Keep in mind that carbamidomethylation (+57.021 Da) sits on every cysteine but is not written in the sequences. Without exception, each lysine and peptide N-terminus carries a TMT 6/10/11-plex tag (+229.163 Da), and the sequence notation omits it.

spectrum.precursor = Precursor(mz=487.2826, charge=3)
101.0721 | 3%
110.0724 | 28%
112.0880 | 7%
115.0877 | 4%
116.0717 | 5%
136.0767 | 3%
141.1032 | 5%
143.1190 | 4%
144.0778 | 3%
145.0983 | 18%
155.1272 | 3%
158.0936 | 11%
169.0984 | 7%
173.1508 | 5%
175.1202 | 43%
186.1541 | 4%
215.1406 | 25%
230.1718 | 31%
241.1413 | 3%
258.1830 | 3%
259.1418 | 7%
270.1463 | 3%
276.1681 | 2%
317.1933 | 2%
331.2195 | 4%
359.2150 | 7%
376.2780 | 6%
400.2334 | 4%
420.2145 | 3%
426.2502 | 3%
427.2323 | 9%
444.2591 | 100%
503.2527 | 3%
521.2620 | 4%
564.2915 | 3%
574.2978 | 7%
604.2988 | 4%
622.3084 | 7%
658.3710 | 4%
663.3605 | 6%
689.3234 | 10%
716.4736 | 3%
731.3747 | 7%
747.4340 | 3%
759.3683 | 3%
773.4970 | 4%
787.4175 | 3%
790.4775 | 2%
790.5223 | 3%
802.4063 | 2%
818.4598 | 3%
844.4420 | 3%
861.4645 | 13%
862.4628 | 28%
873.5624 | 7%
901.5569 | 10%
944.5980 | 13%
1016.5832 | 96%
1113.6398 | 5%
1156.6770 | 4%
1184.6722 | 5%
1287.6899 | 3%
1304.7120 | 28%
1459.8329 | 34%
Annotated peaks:
101.07  imm. Q
112.09  imm. R-NH3
141.10  int(PA-CO)
158.09  y1-NH3+
169.10  int(PA)
175.12  y1+
230.17  tag ion
259.14  y2-NH3+
270.15  int(PAT)
276.17  y2+
331.22  a1+
359.22  b1+
426.25  y4-H2O+
427.23  y4-NH3+
444.26  y4+
716.47  b2+
773.50  b3+
873.56  a4+
901.56  b4+
1016.58  b5+
1113.64  b6+
1156.68  a7+
1184.67  b7+
1459.83  prec+
Call: EKGQDPATR, probability 0.99
Modified residues: only the fixed ones | Molecular formula: C56[13C]8H108N16[15N]2O20 | Mass error: +4.3 ppm | Intensity explained: 59% | Bonds covered: 8 of 8 | Taxon: Cupriavidus necator | Neutral mass: 1458.826 Da

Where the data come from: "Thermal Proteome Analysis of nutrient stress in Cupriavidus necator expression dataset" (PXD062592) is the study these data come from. The sample under study is from Cupriavidus necator H16. Sample details: strain: H16; material: cells. Proteolysis: trypsin. The spectra were recorded on Q Exactive. Processing: isotope clusters collapsed and converted to charge 1; other peaks left as measured.